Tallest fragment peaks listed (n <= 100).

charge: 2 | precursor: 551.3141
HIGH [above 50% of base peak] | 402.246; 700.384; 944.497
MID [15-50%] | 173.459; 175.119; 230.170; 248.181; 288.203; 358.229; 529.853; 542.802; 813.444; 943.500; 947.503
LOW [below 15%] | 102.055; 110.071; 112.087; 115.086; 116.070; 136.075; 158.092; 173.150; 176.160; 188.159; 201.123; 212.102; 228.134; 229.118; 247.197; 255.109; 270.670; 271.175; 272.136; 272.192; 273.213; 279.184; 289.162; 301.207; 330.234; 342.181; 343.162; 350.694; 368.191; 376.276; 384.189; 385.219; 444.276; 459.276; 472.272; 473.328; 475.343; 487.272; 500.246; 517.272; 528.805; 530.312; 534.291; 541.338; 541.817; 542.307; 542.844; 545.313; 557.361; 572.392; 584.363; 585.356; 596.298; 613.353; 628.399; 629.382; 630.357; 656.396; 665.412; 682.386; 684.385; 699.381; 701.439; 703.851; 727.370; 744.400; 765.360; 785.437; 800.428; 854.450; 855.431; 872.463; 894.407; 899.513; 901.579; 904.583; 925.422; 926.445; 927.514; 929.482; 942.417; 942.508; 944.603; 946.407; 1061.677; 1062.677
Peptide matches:
1. [TMT6plex]-QNLDLNR (0.60)
2. [TMT6plex]-QNIDINR (0.35)
Peak labels under the best match: 112.087 = imm R-NH3 | 158.092 = y1-NH3 | 175.119 = y1 | 230.170 = tag ion | 272.136 = y2-NH3 | 289.162 = y2 | 330.234 = a1 | 343.162 = int. NLD | 358.229 = b1 | 385.219 = y3-NH3 | 402.246 = y3 | 444.276 = a2 | 472.272 = b2 | 500.246 = y4-NH3 | 517.272 = y4 | 542.307 = precursor-H2O++ | 542.802 = precursor-NH3++ | 557.361 = a3 | 585.356 = b3 | 630.357 = y5 | 700.384 = b4 | 727.370 = y6-NH3 | 744.400 = y6 | 899.513 = a6 | 927.514 = b6

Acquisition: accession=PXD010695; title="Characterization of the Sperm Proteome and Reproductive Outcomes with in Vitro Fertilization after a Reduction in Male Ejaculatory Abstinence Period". The sample was taken from Homo sapiens. Recorded for this sample: material: sperm from semen; clinical group: normal. The digestion used trypsin. Setup: Orbitrap Fusion, HCD.